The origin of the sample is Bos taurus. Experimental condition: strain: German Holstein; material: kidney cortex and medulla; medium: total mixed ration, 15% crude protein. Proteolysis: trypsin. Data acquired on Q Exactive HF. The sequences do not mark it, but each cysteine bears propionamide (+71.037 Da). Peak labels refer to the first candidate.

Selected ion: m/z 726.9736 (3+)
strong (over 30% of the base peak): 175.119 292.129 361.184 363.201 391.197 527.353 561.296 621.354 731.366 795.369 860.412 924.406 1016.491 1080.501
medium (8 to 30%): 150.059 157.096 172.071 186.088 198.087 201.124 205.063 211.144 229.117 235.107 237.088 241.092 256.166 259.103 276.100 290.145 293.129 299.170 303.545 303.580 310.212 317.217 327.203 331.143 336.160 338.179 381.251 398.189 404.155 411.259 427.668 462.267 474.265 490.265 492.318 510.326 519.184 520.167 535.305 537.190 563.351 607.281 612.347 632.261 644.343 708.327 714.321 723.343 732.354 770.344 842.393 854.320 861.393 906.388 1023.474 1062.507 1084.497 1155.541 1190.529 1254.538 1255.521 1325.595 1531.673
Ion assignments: 924.406 -> y(8); 860.412 -> y(8)-CH4SO; 795.369 -> y(7); 561.296 -> y(5); 1080.501 -> y(10); 175.119 -> y(1); 361.184 -> y(3); 731.366 -> y(7)-CH4SO; 1016.491 -> y(10)-CH4SO; 474.265 -> y(4); 708.327 -> y(6); 259.103 -> b(3); 172.071 -> b(2); 241.092 -> b(3)-H2O; 1254.538 -> y(11); 906.388 -> y(8)-H2O; 537.190 -> b(5); 290.145 -> y(2); 1023.474 -> y(9); 276.100 -> internal-GM[Oxidation]A; 854.320 -> b(8); 519.184 -> b(5)-H2O; 1255.521 -> b(12); 331.143 -> internal-CGV; 520.167 -> b(5)-NH3; 398.189 -> y(7)++; 632.261 -> b(6)-H2O; 1062.507 -> y(10)-H2O; 404.155 -> b(4)-H2O; 1325.595 -> y(12)
Peptide matches:
1) NGSYDIGM[Oxidation]ACGVESM[Oxidation]SLADR - very high, 99%
Modified residues: oxidation on M8 and oxidation on M15 | Monoisotopic mass: 2177.9028 Da | Precursor mass error: -1.7 ppm | Intensity explained: 48% | Bonds covered: 15 of 19 | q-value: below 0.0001 | Precursor neutral mass: 2177.899 Da